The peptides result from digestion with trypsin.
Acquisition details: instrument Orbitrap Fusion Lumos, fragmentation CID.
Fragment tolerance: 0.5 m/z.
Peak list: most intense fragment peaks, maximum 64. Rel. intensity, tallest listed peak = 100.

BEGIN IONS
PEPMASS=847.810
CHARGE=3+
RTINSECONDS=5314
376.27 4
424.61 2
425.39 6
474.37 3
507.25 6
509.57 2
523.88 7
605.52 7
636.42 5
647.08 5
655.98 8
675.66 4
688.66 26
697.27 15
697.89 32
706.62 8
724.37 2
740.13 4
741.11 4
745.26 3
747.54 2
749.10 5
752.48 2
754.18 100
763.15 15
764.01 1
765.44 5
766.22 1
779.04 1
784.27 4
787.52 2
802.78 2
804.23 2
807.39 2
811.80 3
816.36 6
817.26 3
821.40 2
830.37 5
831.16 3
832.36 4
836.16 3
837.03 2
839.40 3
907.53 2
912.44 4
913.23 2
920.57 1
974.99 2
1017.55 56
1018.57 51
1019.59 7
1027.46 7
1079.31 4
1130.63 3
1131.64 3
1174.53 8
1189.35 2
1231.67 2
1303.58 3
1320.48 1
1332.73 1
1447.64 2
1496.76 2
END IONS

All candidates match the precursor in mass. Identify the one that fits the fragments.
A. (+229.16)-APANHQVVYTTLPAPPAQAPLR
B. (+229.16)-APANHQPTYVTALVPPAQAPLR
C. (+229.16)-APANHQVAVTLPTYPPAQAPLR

A, that is, (+229.16)-APANHQVVYTTLPAPPAQAPLR.

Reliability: 99%
Marked peaks:
ion	m/z
b12-18^2+	754.18
y10	1017.55
b11-18^2+	697.27
b12^2+	763.15
b11^2+	706.62
b10^2+	655.98
b8^2+	523.88
b9^2+	605.52
b6-18	830.37
b19^2+	1079.31
y11	1130.63
b7^2+	474.37
y12	1231.67
y13	1332.73